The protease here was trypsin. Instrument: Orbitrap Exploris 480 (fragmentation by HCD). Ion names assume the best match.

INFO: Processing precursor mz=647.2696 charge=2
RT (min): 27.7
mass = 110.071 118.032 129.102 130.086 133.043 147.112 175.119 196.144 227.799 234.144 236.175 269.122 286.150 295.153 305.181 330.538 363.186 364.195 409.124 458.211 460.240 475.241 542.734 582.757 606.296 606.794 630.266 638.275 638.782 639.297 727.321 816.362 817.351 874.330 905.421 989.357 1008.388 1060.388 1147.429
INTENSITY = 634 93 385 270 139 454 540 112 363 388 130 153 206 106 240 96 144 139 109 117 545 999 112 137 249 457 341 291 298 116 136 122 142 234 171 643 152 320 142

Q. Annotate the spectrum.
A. {"y1": 147.112, "y2": 234.144, "y3": 305.181, "y9": 1008.388, "b2": 286.150, "b7": 874.330, "b8": 989.357, "b9": 1060.388, "b10": 1147.429, "y1-H2O": 129.102, "y1-NH3": 130.086, "b2-NH3": 269.122, "imm. C(cam)": 133.043}

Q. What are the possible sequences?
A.
* ERPESC[Carbamidomethyl]DDASK (0.99)

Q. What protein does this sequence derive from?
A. Neuron navigator 1 (Nav1, Q8CH77), residues 506 to 516.

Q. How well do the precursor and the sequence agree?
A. Theoretical m/z 647.2724; mass error -4.4 ppm.

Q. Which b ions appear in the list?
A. b2, b7, b8, b9 and b10.

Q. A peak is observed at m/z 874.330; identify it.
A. m/z 874.330 is identified as b7, representing the first 7 residues (ERPESCD), charge 1+.